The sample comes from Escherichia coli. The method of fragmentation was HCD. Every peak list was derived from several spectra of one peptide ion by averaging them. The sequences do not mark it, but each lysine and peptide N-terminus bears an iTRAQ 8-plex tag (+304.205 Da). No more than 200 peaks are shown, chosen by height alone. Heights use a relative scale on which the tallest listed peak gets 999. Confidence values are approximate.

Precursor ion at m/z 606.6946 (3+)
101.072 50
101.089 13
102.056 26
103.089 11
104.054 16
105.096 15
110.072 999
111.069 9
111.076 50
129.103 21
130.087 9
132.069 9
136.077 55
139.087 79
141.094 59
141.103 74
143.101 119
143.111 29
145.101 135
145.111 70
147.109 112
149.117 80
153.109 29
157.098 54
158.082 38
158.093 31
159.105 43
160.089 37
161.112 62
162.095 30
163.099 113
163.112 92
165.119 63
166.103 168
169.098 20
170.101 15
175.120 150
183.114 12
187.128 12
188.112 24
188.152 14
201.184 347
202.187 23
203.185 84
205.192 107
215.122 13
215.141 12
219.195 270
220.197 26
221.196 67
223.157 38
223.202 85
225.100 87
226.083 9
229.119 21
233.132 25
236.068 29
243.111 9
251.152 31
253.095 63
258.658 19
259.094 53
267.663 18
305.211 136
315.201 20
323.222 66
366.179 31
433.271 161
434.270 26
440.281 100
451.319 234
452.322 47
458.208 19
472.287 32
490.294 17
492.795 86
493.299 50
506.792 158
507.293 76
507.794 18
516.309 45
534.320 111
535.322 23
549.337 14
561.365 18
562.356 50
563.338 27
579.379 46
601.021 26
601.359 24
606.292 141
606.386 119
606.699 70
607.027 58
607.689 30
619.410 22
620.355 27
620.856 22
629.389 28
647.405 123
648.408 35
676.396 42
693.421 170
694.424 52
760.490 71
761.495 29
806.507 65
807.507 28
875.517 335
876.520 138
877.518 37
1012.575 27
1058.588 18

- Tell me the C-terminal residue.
  K = lysine.

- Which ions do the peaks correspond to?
  451.319,y1 +K
579.379,y2 +Q
693.421,y3 +N
806.507,y4 +L
472.287,y5^2 +H
1058.588,y6 +D
433.271,b1 +Q
534.320,b2 +T
647.405,b3 +L
760.490,b4 +I
875.517,b5 +D
1012.575,b6 +H
506.792,b6^2
563.338,b7^2 +L
620.355,b8^2 +N
561.365,y2-18
562.356,y2-17
676.396,y3-17
516.309,b2-18
629.389,b3-18
619.410,a3
601.021,prec-17^3
606.699,prec^3
215.141,TL internal
223.157,HL-28 internal
225.100,DH-28 internal
229.119,ID internal
243.111,NQ internal
251.152,HL internal
253.095,DH internal
366.179,IDH internal
101.072,immonium Q
110.072,immonium H
305.211,cleaved tag
111.076,immonium H 13C
434.270,b1 13C
452.322,y1 13C
507.293,b6^2 13C
507.794,b6^2 13C2
535.322,b2 13C
601.359,prec-17^3 13C
607.027,prec^3 13C
620.856,b8^2 13C
648.408,b3 13C
694.424,y3 13C
761.495,b4 13C
807.507,y4 13C
876.520,b5 13C
877.518,b5 13C2

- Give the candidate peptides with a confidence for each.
  QTLIDHLNQK 0.99

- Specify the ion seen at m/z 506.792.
  For m/z 506.792, the assignment is b6^2: the first 6 residues (QTLIDH), charge 2+.

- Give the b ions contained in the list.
  b1, b2, b3, b4, b5, b6, b7 and b8.

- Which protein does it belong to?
  Translation initiation factor IF-2 (infB, P0A705), residues 43 to 52.